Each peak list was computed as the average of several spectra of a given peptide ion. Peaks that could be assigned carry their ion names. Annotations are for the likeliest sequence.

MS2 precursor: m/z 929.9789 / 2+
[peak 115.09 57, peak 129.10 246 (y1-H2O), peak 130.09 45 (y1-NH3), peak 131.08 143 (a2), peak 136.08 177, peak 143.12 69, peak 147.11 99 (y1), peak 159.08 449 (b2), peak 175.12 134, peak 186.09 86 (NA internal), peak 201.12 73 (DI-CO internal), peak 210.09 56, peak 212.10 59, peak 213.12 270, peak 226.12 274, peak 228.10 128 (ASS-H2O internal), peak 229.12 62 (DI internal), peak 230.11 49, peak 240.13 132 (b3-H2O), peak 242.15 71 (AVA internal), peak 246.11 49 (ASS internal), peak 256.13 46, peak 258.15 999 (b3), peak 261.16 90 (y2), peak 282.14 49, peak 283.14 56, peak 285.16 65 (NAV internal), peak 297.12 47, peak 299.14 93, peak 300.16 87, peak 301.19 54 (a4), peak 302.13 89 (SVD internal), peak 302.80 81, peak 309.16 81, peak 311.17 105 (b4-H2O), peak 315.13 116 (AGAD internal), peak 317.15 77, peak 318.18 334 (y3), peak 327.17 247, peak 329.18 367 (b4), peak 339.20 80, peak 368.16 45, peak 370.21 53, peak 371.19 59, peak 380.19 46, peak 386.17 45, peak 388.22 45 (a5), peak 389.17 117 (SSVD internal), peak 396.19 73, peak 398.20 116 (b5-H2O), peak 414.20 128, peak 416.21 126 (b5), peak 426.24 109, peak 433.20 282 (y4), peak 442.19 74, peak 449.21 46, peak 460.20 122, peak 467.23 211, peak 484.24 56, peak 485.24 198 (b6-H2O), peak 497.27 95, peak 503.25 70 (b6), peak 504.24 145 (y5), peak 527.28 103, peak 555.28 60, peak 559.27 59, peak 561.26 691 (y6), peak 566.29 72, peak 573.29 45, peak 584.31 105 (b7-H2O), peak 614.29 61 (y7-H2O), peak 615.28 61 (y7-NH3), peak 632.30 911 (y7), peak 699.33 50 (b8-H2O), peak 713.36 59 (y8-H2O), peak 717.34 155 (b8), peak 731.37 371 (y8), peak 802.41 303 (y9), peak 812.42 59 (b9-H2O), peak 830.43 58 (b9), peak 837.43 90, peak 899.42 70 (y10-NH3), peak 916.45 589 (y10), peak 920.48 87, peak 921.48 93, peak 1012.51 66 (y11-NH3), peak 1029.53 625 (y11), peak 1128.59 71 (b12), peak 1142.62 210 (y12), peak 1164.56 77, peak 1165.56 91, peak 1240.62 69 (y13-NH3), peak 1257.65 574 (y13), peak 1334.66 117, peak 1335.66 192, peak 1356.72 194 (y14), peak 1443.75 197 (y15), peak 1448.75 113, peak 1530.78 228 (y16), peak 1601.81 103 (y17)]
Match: SAVASSVDILNAVAGADGNK
Confidence in the match: 0.99
PTMs: none | Formula: C77H131N23O30 | Explained intensity: 71%

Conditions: Sampled organism(s): Escherichia coli. The data were collected using HCD fragmentation.